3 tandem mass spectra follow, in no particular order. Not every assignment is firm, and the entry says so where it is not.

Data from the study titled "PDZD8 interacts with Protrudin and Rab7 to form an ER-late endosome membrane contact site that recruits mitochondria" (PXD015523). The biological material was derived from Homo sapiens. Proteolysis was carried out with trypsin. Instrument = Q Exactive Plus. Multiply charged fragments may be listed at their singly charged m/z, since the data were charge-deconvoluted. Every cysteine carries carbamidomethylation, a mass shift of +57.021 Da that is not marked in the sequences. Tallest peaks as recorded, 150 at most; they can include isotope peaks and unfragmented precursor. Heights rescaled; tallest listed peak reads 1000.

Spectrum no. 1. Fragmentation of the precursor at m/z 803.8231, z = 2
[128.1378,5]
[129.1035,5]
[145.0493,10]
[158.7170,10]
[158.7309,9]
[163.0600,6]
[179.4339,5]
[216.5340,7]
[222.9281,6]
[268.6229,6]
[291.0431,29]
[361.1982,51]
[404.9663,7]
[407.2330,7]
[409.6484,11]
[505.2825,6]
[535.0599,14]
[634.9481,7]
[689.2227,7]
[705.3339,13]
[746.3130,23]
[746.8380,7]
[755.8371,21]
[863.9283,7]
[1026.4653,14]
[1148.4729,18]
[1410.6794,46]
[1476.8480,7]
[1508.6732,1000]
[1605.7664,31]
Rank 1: none found

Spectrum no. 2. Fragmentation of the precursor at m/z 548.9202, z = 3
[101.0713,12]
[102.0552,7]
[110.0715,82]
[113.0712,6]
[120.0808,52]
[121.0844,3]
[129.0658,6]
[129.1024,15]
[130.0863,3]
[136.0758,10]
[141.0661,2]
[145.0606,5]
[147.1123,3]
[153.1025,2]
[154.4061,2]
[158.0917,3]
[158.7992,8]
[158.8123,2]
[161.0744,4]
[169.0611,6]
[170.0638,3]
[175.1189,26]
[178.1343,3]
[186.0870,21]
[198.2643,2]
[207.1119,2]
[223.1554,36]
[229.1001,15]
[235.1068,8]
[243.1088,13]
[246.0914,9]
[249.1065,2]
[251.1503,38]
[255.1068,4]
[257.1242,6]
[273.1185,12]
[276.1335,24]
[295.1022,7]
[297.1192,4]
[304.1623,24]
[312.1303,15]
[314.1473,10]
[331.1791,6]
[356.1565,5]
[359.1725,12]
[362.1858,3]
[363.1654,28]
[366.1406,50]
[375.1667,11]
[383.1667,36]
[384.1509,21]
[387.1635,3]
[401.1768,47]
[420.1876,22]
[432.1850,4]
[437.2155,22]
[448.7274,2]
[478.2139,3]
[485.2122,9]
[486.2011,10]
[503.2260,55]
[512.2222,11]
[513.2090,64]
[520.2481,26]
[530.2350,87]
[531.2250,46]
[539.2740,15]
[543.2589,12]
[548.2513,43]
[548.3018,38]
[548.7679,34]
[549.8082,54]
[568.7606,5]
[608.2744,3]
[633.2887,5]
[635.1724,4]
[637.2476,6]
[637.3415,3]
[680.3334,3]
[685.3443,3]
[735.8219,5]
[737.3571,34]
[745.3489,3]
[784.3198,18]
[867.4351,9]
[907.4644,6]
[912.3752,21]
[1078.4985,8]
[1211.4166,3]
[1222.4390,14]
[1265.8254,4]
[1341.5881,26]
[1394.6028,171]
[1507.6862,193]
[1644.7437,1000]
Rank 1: unidentified

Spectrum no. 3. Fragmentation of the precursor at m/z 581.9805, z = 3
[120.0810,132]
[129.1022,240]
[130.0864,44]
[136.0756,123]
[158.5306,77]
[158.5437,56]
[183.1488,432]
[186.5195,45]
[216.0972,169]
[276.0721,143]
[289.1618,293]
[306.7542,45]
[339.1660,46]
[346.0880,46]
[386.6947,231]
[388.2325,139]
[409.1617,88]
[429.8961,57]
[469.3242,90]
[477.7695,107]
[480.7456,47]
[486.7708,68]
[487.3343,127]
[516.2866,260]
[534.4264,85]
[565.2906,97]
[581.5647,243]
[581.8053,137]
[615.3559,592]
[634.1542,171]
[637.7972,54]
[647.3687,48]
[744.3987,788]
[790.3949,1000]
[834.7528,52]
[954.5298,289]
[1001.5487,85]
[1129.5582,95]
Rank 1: no reliable match